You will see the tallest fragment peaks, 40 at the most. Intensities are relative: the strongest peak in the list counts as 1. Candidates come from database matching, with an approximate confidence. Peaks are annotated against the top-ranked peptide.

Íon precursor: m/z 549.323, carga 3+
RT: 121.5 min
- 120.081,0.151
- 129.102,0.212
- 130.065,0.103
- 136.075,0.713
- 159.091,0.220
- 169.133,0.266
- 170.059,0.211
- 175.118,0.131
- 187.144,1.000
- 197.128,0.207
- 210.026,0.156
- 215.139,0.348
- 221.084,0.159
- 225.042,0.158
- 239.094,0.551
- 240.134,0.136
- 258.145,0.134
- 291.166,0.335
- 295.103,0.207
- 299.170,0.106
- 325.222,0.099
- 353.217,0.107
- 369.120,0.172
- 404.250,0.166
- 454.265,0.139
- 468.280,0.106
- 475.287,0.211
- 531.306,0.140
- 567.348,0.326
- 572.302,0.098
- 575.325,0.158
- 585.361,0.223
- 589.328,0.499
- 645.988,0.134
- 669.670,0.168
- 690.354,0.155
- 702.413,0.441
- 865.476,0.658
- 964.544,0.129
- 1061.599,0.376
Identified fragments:
129.102 → y1-18
136.075 → imm(Y)
187.144 → a2
197.128 → b2-18
215.139 → b2
240.134 → internal-VGT-18
258.145 → internal-VGT
291.166 → y3
299.170 → internal-LNA
353.217 → b4-18
404.250 → y4
454.265 → b5-18
475.287 → y5
531.306 → y10(2+)
567.348 → b6-18
572.302 → y6-17
585.361 → b6
589.328 → y6
702.413 → y7
865.476 → y8
964.544 → y9
1061.599 → y10
Suggested sequence: TLVGTLPVYLNALSGK, firm
Modified residues: none
Formula: C76H128N18O22
Explained intensity: 67%
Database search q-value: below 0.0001
From protein: Protein translocase subunit SecA (secA, Q9LCT3)
Organism: Pseudomonas aeruginosa
Measured neutral mass: 1644.947 Da
Residues whose order the peaks leave open: T1-L2, V3-L6, S14-K16

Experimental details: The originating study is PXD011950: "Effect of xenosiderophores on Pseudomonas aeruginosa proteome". Sample organism: Pseudomonas aeruginosa PAO1. Experimental condition: strain: PAO1; material: cell lysate; medium: iron-starvation medium. Proteolytic enzyme: trypsin. Spectra were acquired on Q Exactive.